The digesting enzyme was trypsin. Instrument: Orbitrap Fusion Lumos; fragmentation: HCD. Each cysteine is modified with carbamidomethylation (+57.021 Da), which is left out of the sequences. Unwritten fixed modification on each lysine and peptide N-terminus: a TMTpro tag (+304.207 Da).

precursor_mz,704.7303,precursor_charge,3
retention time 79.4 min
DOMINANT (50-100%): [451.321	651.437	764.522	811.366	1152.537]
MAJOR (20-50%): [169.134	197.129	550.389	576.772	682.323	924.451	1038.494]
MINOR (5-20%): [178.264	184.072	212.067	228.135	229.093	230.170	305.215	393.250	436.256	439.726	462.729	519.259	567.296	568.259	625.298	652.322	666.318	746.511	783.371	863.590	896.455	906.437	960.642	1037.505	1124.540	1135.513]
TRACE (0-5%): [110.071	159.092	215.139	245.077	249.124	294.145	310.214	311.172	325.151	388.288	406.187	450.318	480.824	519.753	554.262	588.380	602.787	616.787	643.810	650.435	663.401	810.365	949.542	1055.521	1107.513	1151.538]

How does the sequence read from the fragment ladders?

The precursor ion at m/z 704.7303 carries charge 3+, so its neutral mass is 2111.169 Da.

y ions: C-terminus first, starting mass water plus a proton (19.018):
y1 451.321: +432.303 = K(+304.21)
y2 550.389: +99.068 = V
y3 651.437: +101.048 = T
y4 764.522: +113.085 = L/I
y5 863.590: +99.068 = V
y6 960.642: +97.052 = P
What remains between the final y ion and the whole peptide (MH+)? 1151.53 = residues left unassigned

b series | from N-terminus | start H+ (1.007):
b1 436.256: +435.249 = M with the terminal +304.21
b2 567.296: +131.040 = M
b3 682.323: +115.027 = D
b4 811.366: +129.043 = E
b5 924.451: +113.085 = L/I
b6 1038.494: +114.043 = N
b7 1152.537: +114.043 = N

Match: MMDEINNPVLTVK, calculated mass 2111.162 Da. These steps cannot tell L from I.

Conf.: 99%
Labelled peaks: {"169.134": "internal PV-CO", "197.129": "internal PV", "215.139": "internal LT", "228.135": "internal IN", "229.093": "internal NN", "245.077": "internal DE", "305.215": "tag ion", "310.214": "internal PVL", "311.172": "internal NPV", "436.256": "b1", "451.321": "y1", "480.824": "y6++", "550.389": "y2", "567.296": "b2", "651.437": "y3", "682.323": "b3", "746.511": "y4-H2O", "764.522": "y4", "783.371": "a4", "811.366": "b4", "863.590": "y5", "896.455": "a5", "906.437": "b5-H2O", "924.451": "b5", "960.642": "y6", "1038.494": "b6", "1124.540": "a7", "1135.513": "b7-NH3", "1152.537": "b7"}